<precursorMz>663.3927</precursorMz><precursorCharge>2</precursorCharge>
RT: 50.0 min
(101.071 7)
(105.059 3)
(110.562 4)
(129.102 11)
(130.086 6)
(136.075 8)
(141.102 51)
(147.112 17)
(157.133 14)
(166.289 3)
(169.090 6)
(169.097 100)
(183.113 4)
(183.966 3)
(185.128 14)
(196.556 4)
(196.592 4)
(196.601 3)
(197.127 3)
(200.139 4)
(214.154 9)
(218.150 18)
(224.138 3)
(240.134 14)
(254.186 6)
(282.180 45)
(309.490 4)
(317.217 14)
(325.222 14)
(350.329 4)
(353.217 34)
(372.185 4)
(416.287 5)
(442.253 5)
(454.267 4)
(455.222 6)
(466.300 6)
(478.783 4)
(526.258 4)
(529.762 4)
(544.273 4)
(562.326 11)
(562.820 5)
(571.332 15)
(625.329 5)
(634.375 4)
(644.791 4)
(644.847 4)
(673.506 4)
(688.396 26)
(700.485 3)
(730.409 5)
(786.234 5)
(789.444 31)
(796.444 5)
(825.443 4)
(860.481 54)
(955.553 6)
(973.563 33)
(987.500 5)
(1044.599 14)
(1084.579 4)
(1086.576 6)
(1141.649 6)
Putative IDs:
#1 IAPAIATGNTVVAK: 0.99
Formula: C59H104N16O18 | Calculated mass: 1324.7715 Da | Precursor error: -0.5 ppm | Explained intensity: 78% | Backbone bonds with an ion: 10 of 13 | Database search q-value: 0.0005 | Taxon: Sparus aurata | Order not fixed by the main ion series: I1-A2, G8-T10
Marked peaks: 129.102 y1-H2O, 130.086 y1-NH3, 141.102 int(AP-CO), 147.112 y1, 157.133 a2, 169.097 int(AP), 185.128 b2, 200.139 y2-H2O, 218.150 y2, 240.134 int(APA), 254.186 a3, 282.180 b3, 317.217 y3, 325.222 a4, 353.217 b4, 372.185 int(GNTV), 416.287 y4, 454.267 int(PAIAT), 466.300 b5, 562.326 y12-H2O++, 562.820 y12-NH3++, 571.332 y12++, 688.396 y7, 789.444 y8, 860.481 y9, 955.553 y10-H2O, 973.563 y10, 1044.599 y11, 1141.649 y12

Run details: Organism: Sparus aurata. Sample details: material: liver; trial: overcrowding; time: 54 days. Protease: trypsin. Which instrument? Q Exactive.